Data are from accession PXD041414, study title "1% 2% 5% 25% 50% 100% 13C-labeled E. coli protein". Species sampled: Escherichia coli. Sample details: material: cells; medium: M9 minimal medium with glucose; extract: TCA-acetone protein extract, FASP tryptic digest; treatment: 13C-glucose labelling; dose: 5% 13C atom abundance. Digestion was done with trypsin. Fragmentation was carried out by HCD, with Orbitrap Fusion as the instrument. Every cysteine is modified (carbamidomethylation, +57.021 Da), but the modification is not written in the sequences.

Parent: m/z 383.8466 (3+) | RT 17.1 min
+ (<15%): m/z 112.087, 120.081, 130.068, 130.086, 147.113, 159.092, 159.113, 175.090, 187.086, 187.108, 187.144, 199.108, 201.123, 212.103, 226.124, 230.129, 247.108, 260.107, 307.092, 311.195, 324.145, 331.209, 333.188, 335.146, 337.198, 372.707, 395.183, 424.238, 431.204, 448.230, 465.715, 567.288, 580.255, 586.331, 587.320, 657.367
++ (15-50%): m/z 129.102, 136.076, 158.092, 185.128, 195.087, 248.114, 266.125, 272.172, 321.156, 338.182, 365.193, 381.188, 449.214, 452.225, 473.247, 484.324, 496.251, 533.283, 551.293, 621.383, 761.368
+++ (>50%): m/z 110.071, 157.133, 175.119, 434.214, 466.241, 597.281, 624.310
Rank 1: MAWHGAGTYR
Certainty: very high
Other candidates: nothing close
Modifications: none
Mass error: -0.5 ppm
Fragment ions:
110.071 → imm H
112.087 → imm R-NH3
136.076 → imm Y
158.092 → y1-NH3
159.092 → imm W
175.090 → a2
175.119 → y1
321.156 → y2-NH3
338.182 → y2
381.188 → y7 2+
395.183 → int(AWH)
465.715 → y8-NH3 2+
496.251 → y4
567.288 → y5
624.310 → y6
761.368 → y7
Apparently also in the isolation window: HGAVSVMQYR, charge 3, m/z 383.19; its peaks: b2 195.087, b3 266.125, b4 365.193, b5 452.225, y3 466.241, b6 551.293, y4 597.281